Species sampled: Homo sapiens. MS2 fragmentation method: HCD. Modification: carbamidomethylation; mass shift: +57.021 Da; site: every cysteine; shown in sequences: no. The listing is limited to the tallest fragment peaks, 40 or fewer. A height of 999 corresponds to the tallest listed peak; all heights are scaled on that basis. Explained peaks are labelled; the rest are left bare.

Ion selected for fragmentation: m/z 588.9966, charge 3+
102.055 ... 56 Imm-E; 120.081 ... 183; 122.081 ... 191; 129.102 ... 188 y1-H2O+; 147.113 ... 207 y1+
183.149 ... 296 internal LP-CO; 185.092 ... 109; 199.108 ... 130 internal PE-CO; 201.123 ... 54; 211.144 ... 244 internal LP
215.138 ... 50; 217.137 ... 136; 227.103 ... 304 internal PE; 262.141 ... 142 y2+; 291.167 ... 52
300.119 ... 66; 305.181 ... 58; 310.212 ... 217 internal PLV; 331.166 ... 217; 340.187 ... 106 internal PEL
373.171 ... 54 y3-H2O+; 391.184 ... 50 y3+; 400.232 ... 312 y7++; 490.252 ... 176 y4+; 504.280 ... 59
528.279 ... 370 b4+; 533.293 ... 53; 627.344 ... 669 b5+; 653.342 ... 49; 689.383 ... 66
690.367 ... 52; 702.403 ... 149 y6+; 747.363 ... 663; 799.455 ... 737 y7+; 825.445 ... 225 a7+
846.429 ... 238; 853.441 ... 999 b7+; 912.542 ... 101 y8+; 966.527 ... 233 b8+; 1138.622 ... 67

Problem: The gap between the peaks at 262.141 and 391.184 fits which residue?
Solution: Gap of 129.043 observed, consistent with residue mass 129.043 for glutamate (E).

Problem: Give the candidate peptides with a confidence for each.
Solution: RIEEVPELPLVVEDK - secure

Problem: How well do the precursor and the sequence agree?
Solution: m/z (calc) = 588.9962; error = +0.6 ppm.

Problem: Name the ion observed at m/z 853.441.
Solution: m/z 853.441, ion b7+, the first 7 residues (RIEEVPE), charge 1+.